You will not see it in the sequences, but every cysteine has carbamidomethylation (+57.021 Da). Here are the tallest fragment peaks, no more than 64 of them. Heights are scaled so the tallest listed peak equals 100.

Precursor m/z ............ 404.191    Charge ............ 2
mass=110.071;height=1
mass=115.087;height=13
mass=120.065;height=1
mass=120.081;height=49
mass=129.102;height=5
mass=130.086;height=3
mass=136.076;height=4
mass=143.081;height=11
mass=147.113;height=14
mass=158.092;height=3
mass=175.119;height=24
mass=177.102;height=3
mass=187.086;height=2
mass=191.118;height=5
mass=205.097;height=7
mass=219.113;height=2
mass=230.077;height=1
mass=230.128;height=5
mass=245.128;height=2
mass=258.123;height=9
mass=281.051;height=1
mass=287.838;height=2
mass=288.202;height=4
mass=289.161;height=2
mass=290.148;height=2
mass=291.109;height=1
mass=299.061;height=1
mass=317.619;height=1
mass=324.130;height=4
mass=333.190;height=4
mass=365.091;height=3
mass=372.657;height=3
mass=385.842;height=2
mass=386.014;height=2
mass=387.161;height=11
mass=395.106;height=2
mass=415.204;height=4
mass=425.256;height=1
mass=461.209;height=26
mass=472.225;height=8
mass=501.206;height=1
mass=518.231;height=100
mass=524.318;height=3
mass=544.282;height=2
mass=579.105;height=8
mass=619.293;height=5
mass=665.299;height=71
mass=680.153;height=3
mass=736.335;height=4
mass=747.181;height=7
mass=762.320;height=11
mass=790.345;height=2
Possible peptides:
- AAFGGS[Formyl]GGR 90%
Mods: formylation on S6
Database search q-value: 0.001
Stretches of unproven order: G5-S6
Peak labels:
115.09: a2
120.08: F immonium
143.08: b2
158.09: y1-NH3
175.12: y1
177.10: int FG-CO
191.12: int AF-CO
205.10: int FG
219.11: int AF
230.08: int GGS[Formyl]
289.16: y3
290.15: b3
387.16: y4-NH3
461.21: y5
501.21: b6-H2O
518.23: y6
665.30: y7
736.34: y8

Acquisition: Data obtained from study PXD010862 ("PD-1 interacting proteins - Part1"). Origin (species): Mus musculus. Conditions of this sample: material: CD4+ effector T cells; extract: Strep-Tactin affinity purification of PD-1 complexes. Cleaved with trypsin. Instrument | Orbitrap Fusion Lumos. Peaks come from MaxQuant's processed lists, in which most multiply charged fragments are given as 1+.